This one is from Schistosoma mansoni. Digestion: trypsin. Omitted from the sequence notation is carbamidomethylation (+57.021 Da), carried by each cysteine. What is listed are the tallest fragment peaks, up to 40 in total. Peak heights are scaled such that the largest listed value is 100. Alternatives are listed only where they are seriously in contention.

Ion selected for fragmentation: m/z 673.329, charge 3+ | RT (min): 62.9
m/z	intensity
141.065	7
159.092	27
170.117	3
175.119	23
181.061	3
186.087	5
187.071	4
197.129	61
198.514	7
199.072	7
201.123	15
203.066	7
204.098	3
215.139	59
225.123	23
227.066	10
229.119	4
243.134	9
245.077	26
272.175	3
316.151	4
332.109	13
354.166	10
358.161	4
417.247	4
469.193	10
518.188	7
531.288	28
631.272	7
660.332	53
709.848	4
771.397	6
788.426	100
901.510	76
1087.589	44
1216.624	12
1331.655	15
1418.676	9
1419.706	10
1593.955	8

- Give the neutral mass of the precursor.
  2016.965 Da, obtained as 3 × (m/z − 1.00728).

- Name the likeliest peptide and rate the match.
  ELEDLSDEWLKENLER
Est. probability: 0.99

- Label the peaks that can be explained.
  159.09 (W immonium); 175.12 (y1); 201.12 (int LS); 203.07 (int SD); 215.14 (a2); 225.12 (b2-H2O); 227.07 (int ED-H2O); 229.12 (int DL); 243.13 (b2); 245.08 (int ED); 316.15 (int DLS); 332.11 (int SDE); 354.17 (b3-H2O); 358.16 (int LED); 417.25 (y3); 469.19 (b4-H2O); 518.19 (int SDEW); 531.29 (y4); 660.33 (y5); 709.85 (y11^2); 771.40 (y6-NH3); 788.43 (y6); 901.51 (y7); 1087.59 (y8); 1216.62 (y9); 1331.66 (y10)

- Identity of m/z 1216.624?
  m/z 1216.624 is identified as y9, representing the last 9 residues (EWLKENLER), charge 1+.

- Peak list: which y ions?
  y1, y3, y4, y5, y6, y7, y8, y9, y10 and y11.